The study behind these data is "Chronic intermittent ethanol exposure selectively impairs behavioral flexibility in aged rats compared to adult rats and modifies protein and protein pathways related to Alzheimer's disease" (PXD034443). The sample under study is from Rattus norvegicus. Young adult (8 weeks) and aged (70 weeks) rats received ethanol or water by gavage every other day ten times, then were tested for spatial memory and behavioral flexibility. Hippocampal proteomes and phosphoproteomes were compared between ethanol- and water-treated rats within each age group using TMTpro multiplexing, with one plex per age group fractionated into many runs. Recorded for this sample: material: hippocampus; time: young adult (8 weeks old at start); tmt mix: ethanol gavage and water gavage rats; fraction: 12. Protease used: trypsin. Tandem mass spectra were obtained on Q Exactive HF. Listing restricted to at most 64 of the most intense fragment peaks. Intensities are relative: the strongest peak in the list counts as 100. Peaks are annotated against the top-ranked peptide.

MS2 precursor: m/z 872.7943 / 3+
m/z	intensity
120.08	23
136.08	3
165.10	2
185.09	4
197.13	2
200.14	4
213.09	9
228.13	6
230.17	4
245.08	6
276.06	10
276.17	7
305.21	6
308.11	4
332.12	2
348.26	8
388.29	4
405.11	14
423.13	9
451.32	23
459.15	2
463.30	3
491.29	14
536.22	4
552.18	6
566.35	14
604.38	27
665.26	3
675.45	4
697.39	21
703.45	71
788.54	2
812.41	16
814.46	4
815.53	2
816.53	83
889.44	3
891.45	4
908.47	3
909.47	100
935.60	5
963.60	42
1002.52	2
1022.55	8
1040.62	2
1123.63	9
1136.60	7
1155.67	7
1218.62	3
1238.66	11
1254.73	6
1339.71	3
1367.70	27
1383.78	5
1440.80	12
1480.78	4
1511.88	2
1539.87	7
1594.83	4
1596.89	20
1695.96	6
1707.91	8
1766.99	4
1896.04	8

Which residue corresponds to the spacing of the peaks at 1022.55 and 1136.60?
The gap is 114.05, which matches asparagine (N), residue mass 114.04.

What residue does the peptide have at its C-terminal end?
Lysine (K).

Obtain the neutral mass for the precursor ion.
2615.361 Da; that is (m/z − 1.00728) times 3.

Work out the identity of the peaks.
451.32: y1 +K(tmtpro), 566.35: y2 +D, 697.39: y3 +M, 812.41: y4 +D, 909.47: y5 +P, 1022.55: y6 +L, 1136.60: y7 +N, 491.29: b1 +(tmtpro)-W, 604.38: b2 +L, 703.45: b3 +V, 816.53: b4 +L, 963.60: b5 +F, 1123.63: b6 +C(cam), 1238.66: b7 +D, 1367.70: b8 +E, 1480.78: b9 +I, 1594.83: b10 +N, 1707.91: b11 +L, 891.45: y5-H2O, 463.30: a1, 675.45: a3, 788.54: a4, 935.60: a5, 1339.71: a8, 185.09: PD-CO internal, 200.14: IN-CO internal, 213.09: PD internal, 228.13: IN internal, 245.08: DE internal, 276.06: C(cam)D internal, 308.11: FC(cam) internal, 405.11: C(cam)DE internal, 423.13: FC(cam)D internal, 459.15: PDMD internal, 536.22: LFC(cam)D internal, 552.18: FC(cam)DE internal, 120.08: imm(F), 305.21: cleaved tag

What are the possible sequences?
(tmtpro)-WLVLFC(cam)DEINLPDMDK(tmtpro), 0.99

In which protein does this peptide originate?
Cytoplasmic dynein 1 heavy chain 1 (Dync1h1, P38650), residues 2656 to 2671; number of other genes with the same peptide: 1.

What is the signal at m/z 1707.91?
m/z 1707.91 = b11; the first 11 residues (WLVLFCDEINL), charge 1+.

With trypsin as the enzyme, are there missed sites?
Count: 0.